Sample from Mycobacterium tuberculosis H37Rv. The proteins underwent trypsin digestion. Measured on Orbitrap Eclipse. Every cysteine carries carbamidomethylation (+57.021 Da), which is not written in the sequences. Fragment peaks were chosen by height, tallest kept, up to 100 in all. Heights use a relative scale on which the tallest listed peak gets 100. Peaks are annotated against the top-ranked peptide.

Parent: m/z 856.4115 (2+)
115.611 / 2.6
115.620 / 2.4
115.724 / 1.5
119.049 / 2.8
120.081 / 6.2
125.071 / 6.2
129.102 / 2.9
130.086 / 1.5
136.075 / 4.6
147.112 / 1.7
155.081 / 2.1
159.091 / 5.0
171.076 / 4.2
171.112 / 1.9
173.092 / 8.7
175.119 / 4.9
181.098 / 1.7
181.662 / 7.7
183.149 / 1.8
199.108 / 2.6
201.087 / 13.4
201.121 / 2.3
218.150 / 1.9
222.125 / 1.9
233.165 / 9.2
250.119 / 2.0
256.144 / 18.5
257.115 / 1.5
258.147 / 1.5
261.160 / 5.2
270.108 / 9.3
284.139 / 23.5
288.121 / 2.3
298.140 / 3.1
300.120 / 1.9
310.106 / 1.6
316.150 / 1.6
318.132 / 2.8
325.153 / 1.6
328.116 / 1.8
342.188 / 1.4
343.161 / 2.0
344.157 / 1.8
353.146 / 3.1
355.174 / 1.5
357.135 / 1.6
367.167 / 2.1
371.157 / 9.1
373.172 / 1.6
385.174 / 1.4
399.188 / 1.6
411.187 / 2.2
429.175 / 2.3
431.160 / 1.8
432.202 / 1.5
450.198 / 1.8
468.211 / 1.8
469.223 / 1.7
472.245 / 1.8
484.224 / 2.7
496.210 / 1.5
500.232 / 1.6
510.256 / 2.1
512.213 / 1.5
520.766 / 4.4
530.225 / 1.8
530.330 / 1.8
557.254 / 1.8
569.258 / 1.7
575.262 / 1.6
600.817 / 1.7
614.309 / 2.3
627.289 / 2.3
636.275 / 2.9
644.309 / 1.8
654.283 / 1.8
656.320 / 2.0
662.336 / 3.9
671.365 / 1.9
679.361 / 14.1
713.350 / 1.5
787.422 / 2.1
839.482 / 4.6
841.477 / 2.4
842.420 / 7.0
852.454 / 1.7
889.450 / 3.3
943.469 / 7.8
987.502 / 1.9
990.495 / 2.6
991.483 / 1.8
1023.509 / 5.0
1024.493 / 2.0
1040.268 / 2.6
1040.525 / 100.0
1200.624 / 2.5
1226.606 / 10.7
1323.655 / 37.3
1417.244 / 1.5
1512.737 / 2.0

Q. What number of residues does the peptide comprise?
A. It contains 14 residues.

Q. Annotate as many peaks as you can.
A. y1+ +R (175.12); y3+ +MY (469.22); y5+ +PL (679.36); y6+ +Y (842.42); y7+ +T (943.47); y7++ (472.25); y8+ +P (1040.53); y8++ (520.77); y9+ +W (1226.61); y10+ +P (1323.66); y10++ (662.34); b2+ +AE (201.09); b3+ +S (288.12); y8-NH3+ (1023.51); b3-H2O+ (270.11); b4-H2O+ (371.16); b5-H2O+ (468.21); b6-H2O+ (654.28); a2+ (173.09); int TP-CO (171.11); int TP-H2O (181.10); int TP (199.11); int PW-CO (256.14); int PW (284.14); int EST-H2O (300.12); int EST (318.13); imm Y (136.08); imm W (159.09)

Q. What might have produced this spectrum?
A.
1. AESTPWPTYPLMYR (0.99)

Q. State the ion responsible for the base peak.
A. For m/z 1040.525, the assignment is y8+: the last 8 residues (PTYPLMYR), charge 1+.